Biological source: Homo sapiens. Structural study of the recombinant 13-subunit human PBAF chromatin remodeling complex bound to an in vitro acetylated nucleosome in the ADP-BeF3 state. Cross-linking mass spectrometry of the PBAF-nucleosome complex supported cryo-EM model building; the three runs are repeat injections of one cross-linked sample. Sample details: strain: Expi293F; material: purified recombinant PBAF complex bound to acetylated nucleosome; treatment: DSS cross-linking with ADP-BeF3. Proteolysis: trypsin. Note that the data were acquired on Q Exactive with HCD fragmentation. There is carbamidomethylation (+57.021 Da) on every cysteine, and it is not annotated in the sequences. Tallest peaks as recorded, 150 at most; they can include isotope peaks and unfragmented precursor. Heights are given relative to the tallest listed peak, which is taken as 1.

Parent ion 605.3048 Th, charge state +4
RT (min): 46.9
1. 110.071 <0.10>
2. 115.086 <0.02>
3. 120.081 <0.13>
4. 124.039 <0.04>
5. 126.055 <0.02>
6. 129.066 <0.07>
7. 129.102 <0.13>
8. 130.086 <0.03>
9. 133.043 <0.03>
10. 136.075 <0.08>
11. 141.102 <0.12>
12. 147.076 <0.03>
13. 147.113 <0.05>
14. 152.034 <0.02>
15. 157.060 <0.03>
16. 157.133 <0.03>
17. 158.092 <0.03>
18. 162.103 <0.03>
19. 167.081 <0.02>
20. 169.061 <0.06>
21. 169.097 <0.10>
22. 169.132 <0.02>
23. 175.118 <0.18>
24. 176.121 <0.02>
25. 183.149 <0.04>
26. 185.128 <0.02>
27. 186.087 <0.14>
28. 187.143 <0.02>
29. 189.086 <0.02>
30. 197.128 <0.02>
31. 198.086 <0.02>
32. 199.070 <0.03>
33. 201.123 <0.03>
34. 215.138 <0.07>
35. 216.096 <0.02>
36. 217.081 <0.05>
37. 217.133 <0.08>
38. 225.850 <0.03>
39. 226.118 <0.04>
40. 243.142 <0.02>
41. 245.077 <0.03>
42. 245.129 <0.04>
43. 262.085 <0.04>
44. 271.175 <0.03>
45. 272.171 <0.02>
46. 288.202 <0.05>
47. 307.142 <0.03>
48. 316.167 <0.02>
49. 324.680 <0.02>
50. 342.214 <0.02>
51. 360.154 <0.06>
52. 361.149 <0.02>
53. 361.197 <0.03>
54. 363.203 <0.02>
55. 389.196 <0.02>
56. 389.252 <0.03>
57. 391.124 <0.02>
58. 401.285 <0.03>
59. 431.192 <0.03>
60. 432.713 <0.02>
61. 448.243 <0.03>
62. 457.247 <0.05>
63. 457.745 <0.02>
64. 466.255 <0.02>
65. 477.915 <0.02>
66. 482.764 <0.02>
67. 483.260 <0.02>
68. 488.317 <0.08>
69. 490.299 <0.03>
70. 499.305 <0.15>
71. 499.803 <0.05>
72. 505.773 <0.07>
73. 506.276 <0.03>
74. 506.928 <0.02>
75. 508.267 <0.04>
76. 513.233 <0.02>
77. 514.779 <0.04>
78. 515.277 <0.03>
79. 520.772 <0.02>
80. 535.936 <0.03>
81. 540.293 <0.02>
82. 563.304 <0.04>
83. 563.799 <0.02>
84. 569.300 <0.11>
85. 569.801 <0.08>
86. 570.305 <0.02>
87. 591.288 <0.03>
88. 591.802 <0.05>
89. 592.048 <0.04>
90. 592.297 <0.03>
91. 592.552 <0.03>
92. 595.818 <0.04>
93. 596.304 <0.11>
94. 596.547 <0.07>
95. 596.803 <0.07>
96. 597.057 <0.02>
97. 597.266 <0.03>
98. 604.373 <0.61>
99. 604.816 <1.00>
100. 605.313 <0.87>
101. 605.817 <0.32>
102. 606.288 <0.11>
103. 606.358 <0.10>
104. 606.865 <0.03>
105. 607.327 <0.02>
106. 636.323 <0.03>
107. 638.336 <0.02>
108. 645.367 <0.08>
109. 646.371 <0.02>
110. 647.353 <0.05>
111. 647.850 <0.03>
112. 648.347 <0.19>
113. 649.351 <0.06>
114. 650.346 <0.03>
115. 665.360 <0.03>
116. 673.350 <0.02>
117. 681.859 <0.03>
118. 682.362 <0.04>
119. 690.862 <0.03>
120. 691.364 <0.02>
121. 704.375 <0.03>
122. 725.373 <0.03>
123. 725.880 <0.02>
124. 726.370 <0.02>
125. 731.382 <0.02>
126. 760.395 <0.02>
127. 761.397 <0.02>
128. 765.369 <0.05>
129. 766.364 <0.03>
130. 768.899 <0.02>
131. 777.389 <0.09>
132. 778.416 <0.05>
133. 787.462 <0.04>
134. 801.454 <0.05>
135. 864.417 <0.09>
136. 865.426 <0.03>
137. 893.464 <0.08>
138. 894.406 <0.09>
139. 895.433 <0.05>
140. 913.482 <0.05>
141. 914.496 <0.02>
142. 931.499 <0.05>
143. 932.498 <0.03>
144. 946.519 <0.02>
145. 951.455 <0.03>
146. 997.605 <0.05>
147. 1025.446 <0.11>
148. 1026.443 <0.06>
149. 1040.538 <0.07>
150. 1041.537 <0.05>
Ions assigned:
110.07 → imm H
133.04 → imm C(cam)
158.09 → y1-17
175.12 → y1
176.12 → y1 isotope
215.14 → a2
271.18 → y2-17
288.20 → y2
316.17 → y5-17^2
324.68 → y5^2
363.20 → internal-PPPA
389.20 → y6^2
401.29 → y3
432.71 → y7^2
457.25 → b8-18^2
457.75 → b8-18^2 isotope
466.26 → b8^2
488.32 → y4
505.77 → b9-18^2
506.28 → b9-18^2 isotope
514.78 → b9^2
515.28 → b9^2 isotope
563.30 → b10^2
638.34 → b12-18^2
647.35 → b12^2
647.85 → b12^2 isotope
648.35 → y5
649.35 → y5 isotope
681.86 → b13-18^2
682.36 → b13-18^2 isotope
690.86 → b13^2
691.36 → b13^2 isotope
725.37 → b14-18^2
725.88 → b14-18^2 isotope
731.38 → b6
768.90 → b15-18^2
777.39 → y6
864.42 → y7
865.43 → y7 isotope
913.48 → b8-18
931.50 → b8
932.50 → b8 isotope
951.46 → y8
Proposed peptides: {"ELLTHHLSPPPASSSSECSLIR": "99%"}
PTMs: only the fixed ones | Formula: C103H168N30O35S | Monoisotopic mass: 2417.2009 Da | Error: -4.5 ppm | Matched intensity: 21% | Protein match: General transcription factor IIH subunit 2-like protein (GTF2H2C, Q6P1K8) | Protein positions: 230-251 | Precursor neutral mass: 2417.190 Da